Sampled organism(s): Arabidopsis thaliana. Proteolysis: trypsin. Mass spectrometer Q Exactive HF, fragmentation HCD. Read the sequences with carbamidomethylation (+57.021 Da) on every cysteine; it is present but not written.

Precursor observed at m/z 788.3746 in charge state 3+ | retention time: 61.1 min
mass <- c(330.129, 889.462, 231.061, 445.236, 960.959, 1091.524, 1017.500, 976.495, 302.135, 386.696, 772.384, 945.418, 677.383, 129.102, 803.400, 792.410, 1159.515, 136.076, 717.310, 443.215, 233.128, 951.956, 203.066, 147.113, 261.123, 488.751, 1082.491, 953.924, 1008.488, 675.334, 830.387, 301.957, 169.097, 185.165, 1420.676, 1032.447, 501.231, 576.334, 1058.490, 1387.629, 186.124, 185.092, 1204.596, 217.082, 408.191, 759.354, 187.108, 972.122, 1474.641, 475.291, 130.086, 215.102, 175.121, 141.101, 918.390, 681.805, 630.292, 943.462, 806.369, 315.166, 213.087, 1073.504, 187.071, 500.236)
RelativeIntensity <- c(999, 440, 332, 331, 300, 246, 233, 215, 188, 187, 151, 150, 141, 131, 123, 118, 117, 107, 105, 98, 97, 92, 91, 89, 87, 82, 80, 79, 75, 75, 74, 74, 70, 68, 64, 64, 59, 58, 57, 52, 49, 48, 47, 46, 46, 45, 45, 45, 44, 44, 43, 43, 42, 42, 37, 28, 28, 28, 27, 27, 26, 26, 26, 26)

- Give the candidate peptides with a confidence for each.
  1. DDVLGEEGKTDIDSPDTTNTIK - almost certain

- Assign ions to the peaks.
  147.113 → y1
475.291 → y4
576.334 → y5
677.383 → y6
792.410 → y7
889.462 → y8
445.236 → y8 2+
976.495 → y9
488.751 → y9 2+
1091.524 → y10
1204.596 → y11
1420.676 → y13
803.400 → y15 2+
960.959 → y18 2+
1017.500 → y19 2+
231.061 → b2
330.129 → b3
443.215 → b4
500.236 → b5
1159.515 → b11
1387.629 → b13
1474.641 → b14
129.102 → y1-H2O
130.086 → y1-NH3
1073.504 → y10-H2O
951.956 → y18-H2O 2+
1008.488 → y19-H2O 2+
203.066 → a2
302.135 → a3
185.092 → int SP
186.124 → int GK
187.071 → int GE
187.108 → int DV-CO
213.087 → int PD
215.102 → int DV
217.082 → int TD
315.166 → int EGK

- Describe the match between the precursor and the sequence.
  Against the calculated m/z of 788.3747, the error is -0.2 ppm.

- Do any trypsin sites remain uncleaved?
  The number of missed sites is 1: after K9.